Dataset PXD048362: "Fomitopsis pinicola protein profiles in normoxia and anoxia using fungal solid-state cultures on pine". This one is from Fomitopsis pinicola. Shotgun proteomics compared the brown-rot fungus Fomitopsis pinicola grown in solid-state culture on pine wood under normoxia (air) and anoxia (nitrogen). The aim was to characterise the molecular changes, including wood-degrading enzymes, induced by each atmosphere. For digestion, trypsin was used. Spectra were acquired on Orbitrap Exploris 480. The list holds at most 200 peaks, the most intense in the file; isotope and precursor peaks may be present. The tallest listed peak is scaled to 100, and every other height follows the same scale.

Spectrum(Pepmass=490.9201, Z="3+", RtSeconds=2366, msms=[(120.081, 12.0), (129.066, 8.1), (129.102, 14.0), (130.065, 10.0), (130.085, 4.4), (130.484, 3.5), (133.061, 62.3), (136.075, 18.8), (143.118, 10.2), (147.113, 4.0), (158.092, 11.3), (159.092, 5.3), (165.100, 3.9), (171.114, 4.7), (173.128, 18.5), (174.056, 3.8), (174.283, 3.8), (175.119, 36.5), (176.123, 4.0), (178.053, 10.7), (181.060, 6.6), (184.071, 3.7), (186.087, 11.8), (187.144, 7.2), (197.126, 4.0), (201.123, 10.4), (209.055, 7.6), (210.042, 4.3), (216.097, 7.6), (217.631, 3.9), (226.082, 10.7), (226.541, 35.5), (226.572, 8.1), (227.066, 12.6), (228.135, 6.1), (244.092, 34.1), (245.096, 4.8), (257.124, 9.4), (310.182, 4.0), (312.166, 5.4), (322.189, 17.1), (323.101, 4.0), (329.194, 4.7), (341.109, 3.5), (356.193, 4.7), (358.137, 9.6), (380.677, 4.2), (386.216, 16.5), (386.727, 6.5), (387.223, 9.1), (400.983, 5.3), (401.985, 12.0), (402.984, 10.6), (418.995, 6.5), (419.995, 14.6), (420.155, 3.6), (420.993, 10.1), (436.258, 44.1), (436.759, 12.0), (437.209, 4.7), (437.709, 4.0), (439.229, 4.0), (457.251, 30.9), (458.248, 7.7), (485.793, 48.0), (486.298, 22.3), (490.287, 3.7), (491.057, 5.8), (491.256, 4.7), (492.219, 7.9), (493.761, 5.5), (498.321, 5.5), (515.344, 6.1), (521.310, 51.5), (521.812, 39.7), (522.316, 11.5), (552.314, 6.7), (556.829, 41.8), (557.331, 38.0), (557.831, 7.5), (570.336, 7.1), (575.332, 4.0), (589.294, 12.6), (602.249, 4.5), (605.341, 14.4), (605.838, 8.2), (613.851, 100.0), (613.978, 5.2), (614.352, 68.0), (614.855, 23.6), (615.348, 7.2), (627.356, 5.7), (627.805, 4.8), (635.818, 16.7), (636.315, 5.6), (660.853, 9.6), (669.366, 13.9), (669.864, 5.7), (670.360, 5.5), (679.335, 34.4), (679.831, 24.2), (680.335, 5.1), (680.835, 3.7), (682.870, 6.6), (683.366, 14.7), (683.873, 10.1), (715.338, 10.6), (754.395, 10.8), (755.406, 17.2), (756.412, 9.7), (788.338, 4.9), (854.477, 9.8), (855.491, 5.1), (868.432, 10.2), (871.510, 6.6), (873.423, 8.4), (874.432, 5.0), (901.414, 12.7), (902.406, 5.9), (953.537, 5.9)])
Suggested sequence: LSQDRDWLAGPGR (very high)
PTMs: none
Monoisotopic mass: 1469.7375 Da
Precursor mass error: +0.6 ppm
Measured neutral mass: 1469.738 Da
Ion assignments: y1-NH3+ = 158.092, Imm-W = 159.092, y3++ = 165.100, a2+ = 173.128, y1+ = 175.119, y1+ isotope = 176.123, b2+ = 201.123, y3-NH3+ = 312.166, y3+ = 329.194, y4+ = 386.216, y4+ isotope = 387.223, y5+ = 457.251, y6+ = 570.336, y11++ = 635.818, y11++ isotope = 636.315, y12++ = 679.335, y12++ isotope = 679.831, y12++ 2nd isotope = 680.335, y12++ 3rd isotope = 680.835, b6+ = 715.338, a7+ = 873.423, a7+ isotope = 874.432, b7+ = 901.414